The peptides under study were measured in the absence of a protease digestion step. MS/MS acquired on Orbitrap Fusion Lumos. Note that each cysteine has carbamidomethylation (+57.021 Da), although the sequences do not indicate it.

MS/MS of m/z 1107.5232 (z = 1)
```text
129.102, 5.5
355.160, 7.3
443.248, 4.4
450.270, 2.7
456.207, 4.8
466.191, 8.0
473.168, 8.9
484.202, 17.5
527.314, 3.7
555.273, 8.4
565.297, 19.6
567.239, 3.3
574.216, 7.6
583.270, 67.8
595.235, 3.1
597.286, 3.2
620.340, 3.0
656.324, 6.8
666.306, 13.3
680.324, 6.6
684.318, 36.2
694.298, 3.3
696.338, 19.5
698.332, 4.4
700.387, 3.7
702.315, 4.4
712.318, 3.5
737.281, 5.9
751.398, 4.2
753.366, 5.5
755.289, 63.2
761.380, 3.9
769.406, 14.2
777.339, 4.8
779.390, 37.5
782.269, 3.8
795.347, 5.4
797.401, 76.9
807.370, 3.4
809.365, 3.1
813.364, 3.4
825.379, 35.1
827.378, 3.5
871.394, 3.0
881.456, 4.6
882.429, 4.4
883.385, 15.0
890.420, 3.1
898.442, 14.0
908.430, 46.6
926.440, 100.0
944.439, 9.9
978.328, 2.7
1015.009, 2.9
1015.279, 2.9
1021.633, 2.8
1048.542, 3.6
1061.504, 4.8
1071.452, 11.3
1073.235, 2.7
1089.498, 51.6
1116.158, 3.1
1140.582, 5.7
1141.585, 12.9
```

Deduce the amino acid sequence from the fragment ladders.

Since the precursor at m/z 1107.5232 has charge 1+, its neutral mass is 1106.516 Da.

Here is the b series, read from the N-terminus and starting from a proton (1.007):
b(n) 355.160: +354.153 = unidentified residues
b(n) 484.202: +129.042 = E
b(n) 583.270: +99.068 = V
b(n) 684.318: +101.048 = T
b(n) 797.401: +113.083 = L/I
b(n) 926.440: +129.039 = E
Gap between the last b ion and the whole peptide (MH+, less water): 163.07 = Y

So far the sequence reads {354.153}EVTLEY, with masses in place of the unread parts. L is written for L/I.

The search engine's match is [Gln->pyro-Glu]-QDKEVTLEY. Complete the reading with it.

- [Gln->pyro-Glu]-QDK: calculated 354.154, observed 354.153
Total: 1106.513 Da calculated, 1106.516 Da from the precursor.

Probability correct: 0.99
Peaks accounted for: 753.366: y6 | 881.456: y7 | 355.160: b3 | 484.202: b4 | 583.270: b5 | 684.318: b6 | 797.401: b7 | 926.440: b8 | 466.191: b4-H2O | 666.306: b6-H2O | 779.390: b7-H2O | 908.430: b8-H2O | 456.207: a4 | 555.273: a5 | 656.324: a6 | 769.406: a7 | 898.442: a8 | 1089.498: p-H2O | 443.248: int(EVTL)